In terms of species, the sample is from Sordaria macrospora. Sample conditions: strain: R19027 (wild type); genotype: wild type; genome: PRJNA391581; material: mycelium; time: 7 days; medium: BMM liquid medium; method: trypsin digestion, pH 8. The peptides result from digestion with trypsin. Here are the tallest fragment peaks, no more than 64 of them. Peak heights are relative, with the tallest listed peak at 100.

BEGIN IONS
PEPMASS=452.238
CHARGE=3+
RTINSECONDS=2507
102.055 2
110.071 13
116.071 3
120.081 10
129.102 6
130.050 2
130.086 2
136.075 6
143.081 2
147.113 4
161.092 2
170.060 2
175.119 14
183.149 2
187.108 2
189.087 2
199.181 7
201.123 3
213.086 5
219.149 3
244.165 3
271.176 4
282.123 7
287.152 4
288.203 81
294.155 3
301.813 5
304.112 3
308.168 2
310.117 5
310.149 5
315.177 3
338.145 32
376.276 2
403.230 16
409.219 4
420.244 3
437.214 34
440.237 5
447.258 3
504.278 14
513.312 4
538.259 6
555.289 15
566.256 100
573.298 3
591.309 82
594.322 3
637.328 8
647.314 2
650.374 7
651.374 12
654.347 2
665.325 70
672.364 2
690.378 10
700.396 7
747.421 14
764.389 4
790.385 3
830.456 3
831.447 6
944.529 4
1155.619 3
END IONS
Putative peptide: [+42.0106]-SAHVEVVSTDLR
Estimated confidence: high, 99%
Mods: acetylation on the N-terminus; Elemental formula: C57H95N17O21; Share of listed intensity explained: 74%; Backbone bonds with an ion: 10 of 11; Protein's organism: Sordaria macrospora; Residues the ladder does not order: A2-H3
Matched peaks: 102.055: a1; 110.071: Imm-H; 130.050: b1; 161.092: ST-CO internal; 175.119: y1; 187.108: VS internal; 189.087: ST internal; 271.176: y2-NH3; 287.152: y5-H2O++; 288.203: y2; 304.112: STD internal; 310.149: a3; 338.145: b3; 403.230: y3; 409.219: a4; 437.214: b4; 504.278: y4; 538.259: a5; 566.256: b5; 573.298: y5-H2O; 591.309: y5; 637.328: a6; 647.314: b6-H2O; 665.325: b6; 672.364: y6-H2O; 690.378: y6; 764.389: b7